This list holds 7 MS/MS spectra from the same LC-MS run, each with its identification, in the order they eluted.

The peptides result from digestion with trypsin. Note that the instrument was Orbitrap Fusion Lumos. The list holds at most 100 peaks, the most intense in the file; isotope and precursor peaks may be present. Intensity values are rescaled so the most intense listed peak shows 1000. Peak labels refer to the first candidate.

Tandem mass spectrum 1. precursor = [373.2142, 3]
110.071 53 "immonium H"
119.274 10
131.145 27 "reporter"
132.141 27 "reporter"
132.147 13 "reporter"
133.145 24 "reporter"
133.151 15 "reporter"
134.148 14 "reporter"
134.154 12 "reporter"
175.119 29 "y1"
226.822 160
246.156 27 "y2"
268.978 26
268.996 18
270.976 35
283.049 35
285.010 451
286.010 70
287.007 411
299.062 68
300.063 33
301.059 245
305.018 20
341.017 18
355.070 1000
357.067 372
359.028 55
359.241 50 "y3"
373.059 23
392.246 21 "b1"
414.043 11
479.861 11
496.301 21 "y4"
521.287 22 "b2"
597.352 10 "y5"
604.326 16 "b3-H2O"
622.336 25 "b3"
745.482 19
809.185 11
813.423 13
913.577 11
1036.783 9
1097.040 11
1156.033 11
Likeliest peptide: [TMTpro]-SETHIAR
Match confidence: strong, 90%
Monoisotopic mass: 1116.6212 Da
Precursor error: -0.4 ppm
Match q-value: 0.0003

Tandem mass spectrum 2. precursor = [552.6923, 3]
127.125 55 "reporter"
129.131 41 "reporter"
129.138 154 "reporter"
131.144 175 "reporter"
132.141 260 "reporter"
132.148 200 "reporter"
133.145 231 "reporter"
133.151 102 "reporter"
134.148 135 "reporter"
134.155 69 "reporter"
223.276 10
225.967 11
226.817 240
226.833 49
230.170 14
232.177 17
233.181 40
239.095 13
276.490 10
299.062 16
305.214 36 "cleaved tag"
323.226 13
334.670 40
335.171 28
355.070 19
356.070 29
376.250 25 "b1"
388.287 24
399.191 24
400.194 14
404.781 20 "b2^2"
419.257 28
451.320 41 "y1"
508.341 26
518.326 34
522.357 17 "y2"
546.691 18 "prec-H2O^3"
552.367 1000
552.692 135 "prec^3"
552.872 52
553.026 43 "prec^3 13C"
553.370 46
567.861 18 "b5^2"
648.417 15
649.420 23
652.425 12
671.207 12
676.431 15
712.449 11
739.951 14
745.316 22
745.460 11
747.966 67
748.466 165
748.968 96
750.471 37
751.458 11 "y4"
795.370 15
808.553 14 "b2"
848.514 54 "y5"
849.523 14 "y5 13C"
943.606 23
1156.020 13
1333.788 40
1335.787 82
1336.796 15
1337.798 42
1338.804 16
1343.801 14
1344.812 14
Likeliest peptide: [TMTpro]-AK[TMTpro]PTQAK[TMTpro]
Match confidence: strong, 90%
Monoisotopic mass: 1655.0552 Da
Precursor error: -0.1 ppm
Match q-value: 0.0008

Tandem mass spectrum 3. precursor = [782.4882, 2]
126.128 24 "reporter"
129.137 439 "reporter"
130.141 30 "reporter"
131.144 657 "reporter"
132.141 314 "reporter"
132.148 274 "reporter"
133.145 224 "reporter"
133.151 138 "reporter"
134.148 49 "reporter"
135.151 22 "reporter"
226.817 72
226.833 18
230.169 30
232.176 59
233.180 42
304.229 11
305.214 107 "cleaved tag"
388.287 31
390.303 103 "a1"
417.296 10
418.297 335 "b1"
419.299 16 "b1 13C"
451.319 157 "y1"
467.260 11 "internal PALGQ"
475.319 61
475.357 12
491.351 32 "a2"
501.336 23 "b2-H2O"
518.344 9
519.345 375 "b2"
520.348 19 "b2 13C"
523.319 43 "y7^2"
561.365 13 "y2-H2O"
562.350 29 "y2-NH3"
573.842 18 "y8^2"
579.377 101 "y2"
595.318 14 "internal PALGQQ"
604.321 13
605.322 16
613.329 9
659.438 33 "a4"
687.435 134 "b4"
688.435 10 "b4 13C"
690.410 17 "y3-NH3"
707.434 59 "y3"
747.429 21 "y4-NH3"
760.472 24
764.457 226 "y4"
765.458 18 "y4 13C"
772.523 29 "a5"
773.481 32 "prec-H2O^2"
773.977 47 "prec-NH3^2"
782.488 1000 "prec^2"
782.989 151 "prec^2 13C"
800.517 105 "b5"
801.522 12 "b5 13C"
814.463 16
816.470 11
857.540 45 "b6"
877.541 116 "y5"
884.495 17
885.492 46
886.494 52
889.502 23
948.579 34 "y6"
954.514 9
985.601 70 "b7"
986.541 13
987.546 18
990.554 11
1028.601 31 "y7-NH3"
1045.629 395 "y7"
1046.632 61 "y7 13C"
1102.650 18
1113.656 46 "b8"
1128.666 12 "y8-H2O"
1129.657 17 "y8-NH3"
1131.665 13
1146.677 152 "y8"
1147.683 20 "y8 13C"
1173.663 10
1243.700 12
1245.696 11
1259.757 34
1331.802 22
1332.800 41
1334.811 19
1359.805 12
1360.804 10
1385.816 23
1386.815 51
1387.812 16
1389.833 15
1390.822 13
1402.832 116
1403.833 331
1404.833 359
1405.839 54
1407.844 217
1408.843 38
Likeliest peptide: [TMTpro]-LTPALGQQK[TMTpro]
Match confidence: very strong, 99%
Monoisotopic mass: 1562.9641 Da
Precursor error: -1.5 ppm
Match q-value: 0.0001

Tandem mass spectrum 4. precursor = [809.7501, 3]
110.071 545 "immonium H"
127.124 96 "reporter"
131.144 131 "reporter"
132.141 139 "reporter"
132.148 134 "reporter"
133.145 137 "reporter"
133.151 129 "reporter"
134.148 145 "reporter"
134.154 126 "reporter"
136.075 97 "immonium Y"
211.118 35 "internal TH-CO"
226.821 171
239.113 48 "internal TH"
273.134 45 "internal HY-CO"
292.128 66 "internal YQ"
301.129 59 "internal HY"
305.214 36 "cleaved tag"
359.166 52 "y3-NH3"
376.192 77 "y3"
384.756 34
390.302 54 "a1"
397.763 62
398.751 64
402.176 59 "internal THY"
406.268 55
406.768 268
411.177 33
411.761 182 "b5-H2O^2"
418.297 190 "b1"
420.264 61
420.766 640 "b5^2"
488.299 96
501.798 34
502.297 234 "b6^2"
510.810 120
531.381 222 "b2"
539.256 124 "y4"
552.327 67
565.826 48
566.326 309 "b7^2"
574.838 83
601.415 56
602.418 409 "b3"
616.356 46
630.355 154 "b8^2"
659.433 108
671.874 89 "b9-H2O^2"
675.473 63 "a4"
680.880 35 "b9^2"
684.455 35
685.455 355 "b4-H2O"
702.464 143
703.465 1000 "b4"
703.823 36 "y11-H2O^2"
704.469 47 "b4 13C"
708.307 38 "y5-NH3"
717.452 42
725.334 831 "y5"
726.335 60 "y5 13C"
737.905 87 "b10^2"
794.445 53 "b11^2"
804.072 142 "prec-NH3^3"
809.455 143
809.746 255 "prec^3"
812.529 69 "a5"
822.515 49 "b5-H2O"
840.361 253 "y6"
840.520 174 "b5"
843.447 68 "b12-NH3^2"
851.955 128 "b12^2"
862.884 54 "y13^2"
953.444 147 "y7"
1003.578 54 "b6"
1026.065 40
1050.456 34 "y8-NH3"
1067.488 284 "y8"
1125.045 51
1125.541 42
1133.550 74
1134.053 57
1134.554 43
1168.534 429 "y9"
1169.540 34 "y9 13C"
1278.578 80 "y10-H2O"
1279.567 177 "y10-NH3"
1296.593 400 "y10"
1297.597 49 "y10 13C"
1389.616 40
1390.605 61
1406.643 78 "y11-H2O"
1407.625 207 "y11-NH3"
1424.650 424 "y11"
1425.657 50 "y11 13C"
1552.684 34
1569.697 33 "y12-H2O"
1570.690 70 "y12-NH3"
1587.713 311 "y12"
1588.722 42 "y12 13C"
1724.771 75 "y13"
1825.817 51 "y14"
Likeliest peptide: [TMTpro]-LLATHYQQTNLDWYNSR
Match confidence: very strong, 99%
Monoisotopic mass: 2426.2303 Da
Precursor error: -0.8 ppm
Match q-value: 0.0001

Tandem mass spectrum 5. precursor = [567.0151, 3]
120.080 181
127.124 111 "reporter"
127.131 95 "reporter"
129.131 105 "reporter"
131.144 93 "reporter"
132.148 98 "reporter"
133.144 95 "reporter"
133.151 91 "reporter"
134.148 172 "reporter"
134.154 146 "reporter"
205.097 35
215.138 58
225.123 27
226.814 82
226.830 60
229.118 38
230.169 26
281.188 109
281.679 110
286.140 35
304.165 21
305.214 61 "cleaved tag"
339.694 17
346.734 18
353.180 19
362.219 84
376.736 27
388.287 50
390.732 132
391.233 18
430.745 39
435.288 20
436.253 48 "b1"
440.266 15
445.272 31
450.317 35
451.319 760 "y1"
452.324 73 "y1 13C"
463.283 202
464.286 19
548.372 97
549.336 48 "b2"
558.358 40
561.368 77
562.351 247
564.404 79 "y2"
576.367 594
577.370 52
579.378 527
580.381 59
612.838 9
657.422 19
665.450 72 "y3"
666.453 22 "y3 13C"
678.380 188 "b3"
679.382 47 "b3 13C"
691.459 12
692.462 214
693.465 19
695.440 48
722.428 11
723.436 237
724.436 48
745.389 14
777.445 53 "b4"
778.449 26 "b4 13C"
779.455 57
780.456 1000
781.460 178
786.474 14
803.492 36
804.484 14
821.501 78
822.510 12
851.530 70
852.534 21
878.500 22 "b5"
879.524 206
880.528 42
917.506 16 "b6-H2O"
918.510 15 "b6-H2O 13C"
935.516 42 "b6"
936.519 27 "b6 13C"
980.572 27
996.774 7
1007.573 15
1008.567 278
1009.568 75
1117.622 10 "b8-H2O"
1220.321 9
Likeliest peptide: [TMTpro]-MIEVTGVTLK[TMTpro]
Match confidence: very strong, 99%
Monoisotopic mass: 1698.0247 Da
Precursor error: -0.7 ppm
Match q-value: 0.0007

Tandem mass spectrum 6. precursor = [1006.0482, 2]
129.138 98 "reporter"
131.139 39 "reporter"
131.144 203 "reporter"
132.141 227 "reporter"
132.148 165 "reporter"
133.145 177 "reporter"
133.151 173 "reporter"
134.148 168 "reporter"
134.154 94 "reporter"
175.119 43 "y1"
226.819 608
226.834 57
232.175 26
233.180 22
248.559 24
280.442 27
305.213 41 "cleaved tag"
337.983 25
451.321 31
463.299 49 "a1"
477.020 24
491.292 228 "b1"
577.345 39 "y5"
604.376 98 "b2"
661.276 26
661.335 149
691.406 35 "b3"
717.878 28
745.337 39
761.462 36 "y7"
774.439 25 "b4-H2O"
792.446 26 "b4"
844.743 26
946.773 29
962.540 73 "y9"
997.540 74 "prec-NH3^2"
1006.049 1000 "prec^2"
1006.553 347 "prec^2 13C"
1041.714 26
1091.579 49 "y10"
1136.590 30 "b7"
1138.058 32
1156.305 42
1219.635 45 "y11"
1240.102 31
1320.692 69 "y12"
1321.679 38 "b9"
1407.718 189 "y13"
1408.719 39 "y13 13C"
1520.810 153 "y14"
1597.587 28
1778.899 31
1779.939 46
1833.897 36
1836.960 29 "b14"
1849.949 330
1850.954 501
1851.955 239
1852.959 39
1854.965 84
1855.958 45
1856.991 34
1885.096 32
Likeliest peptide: [TMTpro]-WLSTQESNALFLAAR
Match confidence: very strong, 99%
Monoisotopic mass: 2010.0859 Da
Precursor error: -2.0 ppm
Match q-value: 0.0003

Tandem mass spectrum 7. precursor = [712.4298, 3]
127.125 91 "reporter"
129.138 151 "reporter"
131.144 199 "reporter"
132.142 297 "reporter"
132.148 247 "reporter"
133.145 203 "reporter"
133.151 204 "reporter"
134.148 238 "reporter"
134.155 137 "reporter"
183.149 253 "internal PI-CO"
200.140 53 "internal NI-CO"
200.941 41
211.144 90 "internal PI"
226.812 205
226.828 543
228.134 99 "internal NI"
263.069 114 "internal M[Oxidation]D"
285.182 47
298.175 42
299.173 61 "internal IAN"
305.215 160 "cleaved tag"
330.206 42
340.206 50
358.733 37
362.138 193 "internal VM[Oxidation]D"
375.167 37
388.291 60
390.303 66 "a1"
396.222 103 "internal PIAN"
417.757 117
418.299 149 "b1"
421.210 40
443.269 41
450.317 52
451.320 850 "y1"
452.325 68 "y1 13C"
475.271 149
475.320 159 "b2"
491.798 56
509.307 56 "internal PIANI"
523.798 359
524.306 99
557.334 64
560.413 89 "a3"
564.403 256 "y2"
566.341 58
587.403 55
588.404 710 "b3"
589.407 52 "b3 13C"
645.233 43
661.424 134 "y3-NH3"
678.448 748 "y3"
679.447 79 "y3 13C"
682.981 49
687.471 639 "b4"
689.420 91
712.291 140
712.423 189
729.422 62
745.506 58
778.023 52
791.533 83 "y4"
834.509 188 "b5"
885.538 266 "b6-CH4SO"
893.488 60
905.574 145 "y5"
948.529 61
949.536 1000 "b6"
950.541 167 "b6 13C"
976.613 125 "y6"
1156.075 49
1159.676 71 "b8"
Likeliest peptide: [TMTpro]-LGIVM[Oxidation]DPIANINIK[TMTpro]
Match confidence: very strong, 99%
Monoisotopic mass: 2134.2681 Da
Precursor error: -0.2 ppm
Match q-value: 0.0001